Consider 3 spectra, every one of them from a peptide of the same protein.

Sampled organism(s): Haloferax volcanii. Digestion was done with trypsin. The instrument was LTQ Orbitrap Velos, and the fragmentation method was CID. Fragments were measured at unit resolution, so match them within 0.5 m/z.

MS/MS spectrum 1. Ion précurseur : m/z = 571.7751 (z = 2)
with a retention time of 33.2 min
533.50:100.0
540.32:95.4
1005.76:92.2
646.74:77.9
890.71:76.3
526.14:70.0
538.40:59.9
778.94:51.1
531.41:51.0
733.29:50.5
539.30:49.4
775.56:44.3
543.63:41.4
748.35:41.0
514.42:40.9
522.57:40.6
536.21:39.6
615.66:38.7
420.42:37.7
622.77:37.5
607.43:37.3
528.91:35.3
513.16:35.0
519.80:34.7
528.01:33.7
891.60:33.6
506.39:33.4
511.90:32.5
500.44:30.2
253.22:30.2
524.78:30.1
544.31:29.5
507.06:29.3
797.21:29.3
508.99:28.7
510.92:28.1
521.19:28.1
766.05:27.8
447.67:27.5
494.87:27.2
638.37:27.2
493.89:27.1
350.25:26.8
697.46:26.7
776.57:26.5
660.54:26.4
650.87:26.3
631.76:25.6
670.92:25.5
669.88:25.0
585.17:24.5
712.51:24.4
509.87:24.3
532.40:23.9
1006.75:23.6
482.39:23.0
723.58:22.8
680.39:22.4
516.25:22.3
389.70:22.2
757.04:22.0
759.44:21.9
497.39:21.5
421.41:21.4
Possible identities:
#1 HDDELLSTGR (99%)
Peaks accounted for: 253.22 = b2, 350.25 = b3-H2O, 420.42 = y4, 497.39 = b4, 533.50 = y5, 646.74 = y6, 723.58 = b6, 775.56 = y7, 776.57 = y7+i, 890.71 = y8, 891.60 = y8+i, 1005.76 = y9, 1006.75 = y9+i

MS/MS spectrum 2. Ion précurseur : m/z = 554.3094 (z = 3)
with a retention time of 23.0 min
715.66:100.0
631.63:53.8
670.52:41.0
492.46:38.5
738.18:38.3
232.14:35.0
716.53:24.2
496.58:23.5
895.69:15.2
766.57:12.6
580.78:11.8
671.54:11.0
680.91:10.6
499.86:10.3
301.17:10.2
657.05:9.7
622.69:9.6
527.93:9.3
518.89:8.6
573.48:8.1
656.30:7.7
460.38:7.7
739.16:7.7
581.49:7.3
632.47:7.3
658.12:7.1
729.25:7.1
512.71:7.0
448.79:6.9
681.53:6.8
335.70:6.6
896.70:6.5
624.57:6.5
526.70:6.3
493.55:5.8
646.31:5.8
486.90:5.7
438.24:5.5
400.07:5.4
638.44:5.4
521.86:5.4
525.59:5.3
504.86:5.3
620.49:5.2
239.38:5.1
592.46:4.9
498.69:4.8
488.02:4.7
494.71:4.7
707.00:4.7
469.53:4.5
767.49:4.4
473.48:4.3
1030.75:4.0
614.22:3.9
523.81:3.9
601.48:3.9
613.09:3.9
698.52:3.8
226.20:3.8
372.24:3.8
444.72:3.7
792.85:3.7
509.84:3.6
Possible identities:
#1 GENVTHKPKPILDGR (99%)
Peaks accounted for: 232.14 = y2, 301.17 = b3, 460.38 = y4, 492.46 = y13(3+), 496.58 = b9(2+), 573.48 = y5, 580.78 = y10(2+), 601.48 = b11(2+), 620.49 = b6-H2O, 622.69 = y11-H2O(2+), 631.63 = y11(2+), 638.44 = b6, 670.52 = y6, 671.54 = y6+i, 680.91 = y12(2+), 715.66 = b13(2+), 738.18 = y13(2+), 766.57 = b7, 767.49 = b7+i, 895.69 = y8, 896.70 = y8+i

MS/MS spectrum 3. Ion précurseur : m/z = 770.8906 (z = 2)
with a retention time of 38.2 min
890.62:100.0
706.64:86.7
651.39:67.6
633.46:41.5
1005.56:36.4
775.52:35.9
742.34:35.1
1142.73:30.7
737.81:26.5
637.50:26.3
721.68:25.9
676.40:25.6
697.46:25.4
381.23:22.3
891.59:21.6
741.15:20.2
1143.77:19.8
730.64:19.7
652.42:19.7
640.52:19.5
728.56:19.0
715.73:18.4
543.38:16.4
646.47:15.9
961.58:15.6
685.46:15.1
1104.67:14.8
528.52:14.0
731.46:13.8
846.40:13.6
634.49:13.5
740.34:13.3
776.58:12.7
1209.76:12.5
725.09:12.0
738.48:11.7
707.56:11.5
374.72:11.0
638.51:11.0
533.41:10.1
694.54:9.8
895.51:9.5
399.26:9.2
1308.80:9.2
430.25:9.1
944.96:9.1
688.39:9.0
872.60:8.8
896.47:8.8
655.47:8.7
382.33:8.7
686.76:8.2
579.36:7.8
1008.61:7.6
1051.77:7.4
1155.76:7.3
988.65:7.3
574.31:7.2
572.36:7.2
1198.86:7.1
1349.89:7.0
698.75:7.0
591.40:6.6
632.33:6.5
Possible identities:
#1 ELRHDDELLSTGR (99%)
Peaks accounted for: 381.23 = b3-H2O, 399.26 = b3, 533.41 = y5, 633.46 = b5-H2O, 634.49 = b5-H2O+i, 646.47 = y6, 651.39 = b5, 652.42 = b5+i, 706.64 = y12(2+), 775.52 = y7, 776.58 = y7+i, 890.62 = y8, 891.59 = y8+i, 895.51 = b7, 988.65 = y9-NH3, 1005.56 = y9, 1008.61 = b8, 1104.67 = b9-NH3, 1142.73 = y10, 1143.77 = y10+i, 1349.89 = b12-NH3

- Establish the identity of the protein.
  FAD synthase (ribL, D4GVJ2).

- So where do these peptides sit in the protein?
  GENVTHKPKPILDGR (38-52), ELRHDDELLSTGR (120-132), HDDELLSTGR (123-132).

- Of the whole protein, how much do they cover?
  28 out of 142 residues (20%).